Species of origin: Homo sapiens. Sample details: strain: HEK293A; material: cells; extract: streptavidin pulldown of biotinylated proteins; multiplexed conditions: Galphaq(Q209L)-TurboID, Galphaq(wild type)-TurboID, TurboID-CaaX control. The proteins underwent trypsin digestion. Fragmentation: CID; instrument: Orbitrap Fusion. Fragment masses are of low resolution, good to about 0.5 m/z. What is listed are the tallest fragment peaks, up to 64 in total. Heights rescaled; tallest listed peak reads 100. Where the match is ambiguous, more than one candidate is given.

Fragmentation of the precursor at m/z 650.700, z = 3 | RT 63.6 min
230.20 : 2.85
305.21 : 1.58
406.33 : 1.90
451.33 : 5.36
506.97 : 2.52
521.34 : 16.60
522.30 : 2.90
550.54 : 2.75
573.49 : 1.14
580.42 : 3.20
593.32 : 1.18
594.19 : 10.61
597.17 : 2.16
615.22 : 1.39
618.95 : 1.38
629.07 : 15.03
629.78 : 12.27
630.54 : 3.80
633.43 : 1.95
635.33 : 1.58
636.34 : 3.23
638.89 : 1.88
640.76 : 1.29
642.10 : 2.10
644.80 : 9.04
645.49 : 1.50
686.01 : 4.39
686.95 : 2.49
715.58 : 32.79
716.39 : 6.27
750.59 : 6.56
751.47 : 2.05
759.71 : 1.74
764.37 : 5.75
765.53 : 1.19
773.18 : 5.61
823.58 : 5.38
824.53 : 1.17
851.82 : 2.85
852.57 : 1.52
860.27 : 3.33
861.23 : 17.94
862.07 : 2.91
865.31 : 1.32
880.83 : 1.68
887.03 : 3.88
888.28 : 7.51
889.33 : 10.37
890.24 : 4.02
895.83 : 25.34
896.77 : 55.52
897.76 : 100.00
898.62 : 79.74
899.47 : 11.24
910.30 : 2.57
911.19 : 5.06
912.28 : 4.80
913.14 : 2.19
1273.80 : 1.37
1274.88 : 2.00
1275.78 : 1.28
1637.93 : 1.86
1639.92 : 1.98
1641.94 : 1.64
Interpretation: [+304.2071]-TDGGESSK[+304.2071]EK[+304.2071]
Estimated confidence: 99%
Modified residues: a TMTpro tag on the N-terminus, a TMTpro tag on K8 and a TMTpro tag on K10
Calculated monoisotopic mass: 1949.0887 Da
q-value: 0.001
From protein: Probable ATP-dependent RNA helicase DDX46 (DDX46, Q7L014)
Protein positions: 124-133
Stretches of unproven order: G3-E5
Explained peaks:
451.33	y1+
506.97	y3++
521.34	b2+
522.30	b2+ iso1
580.42	y2+
594.19	y5++
644.80	parent-H2O+++
686.01	b8++
715.58	y8++
750.59	b9++
764.37	b5+
765.53	b5+ iso1
773.18	y9++